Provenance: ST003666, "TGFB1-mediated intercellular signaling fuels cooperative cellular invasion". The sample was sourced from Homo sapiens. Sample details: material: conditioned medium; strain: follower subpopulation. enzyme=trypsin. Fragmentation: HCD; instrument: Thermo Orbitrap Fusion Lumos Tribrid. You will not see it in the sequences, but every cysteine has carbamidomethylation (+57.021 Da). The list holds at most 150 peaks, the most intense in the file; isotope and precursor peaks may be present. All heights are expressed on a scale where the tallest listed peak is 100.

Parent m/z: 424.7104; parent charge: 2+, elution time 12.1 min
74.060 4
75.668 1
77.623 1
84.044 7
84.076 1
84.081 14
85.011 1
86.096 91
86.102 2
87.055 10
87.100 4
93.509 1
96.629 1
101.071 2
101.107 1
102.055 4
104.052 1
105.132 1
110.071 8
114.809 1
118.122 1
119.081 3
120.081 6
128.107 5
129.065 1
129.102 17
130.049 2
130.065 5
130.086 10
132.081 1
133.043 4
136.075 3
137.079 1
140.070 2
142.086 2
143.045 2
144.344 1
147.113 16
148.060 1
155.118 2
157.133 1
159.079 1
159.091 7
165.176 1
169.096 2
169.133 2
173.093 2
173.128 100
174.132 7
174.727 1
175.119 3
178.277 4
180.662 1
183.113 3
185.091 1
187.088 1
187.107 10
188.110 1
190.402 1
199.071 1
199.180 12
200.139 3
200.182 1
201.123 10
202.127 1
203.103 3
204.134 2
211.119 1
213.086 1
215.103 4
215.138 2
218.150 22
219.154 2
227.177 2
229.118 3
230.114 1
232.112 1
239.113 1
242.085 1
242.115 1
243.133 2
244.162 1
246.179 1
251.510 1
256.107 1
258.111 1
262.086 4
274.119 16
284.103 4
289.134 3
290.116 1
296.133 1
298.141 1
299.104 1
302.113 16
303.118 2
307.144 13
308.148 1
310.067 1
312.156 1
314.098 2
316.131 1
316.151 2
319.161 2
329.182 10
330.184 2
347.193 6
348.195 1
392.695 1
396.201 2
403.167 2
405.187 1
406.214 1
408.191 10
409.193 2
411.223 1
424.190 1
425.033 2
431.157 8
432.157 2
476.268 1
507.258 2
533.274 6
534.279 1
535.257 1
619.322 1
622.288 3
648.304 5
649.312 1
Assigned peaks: 147.113: y(1) +K, 218.150: y(2) +A, 347.193: y(3) +E, 533.274: y(4) +W, 648.304: y(5) +D, 201.123: b(2) +SL, 316.151: b(3) +D, 129.102: y(1)-H2O, 130.086: y(1)-NH3, 200.139: y(2)-H2O, 329.182: y(3)-H2O, 183.113: b(2)-H2O, 298.141: b(3)-H2O, 173.128: a(2), 229.118: LD internal, 274.119: DW-CO internal, 302.113: DW internal, 316.131: WE internal, 431.157: DWE internal, 84.044: immonium E-H2O, 84.081: immonium K-NH3, 86.096: immonium L/I, 101.107: immonium K, 102.055: immonium E, 159.091: immonium W, 87.100: immonium L/I isotope, 174.132: a(2) isotope, 202.127: b(2) isotope, 219.154: y(2) isotope, 303.118: DW internal isotope, 330.184: y(3)-H2O isotope, 348.195: y(3) isotope, 432.157: DWE internal isotope, 534.279: y(4) isotope, 649.312: y(5) isotope
Shortlist:
1. SLDWEAK: 0.95
Modified residues: none
Molecular formula: C38H57N9O13
Calculated monoisotopic mass: 847.4076 Da
Mass error: -1.6 ppm
Cleavages seen: 5 of 6
Species: Homo sapiens
Neutral mass: 847.406 Da
Order taken from the database: S1-L2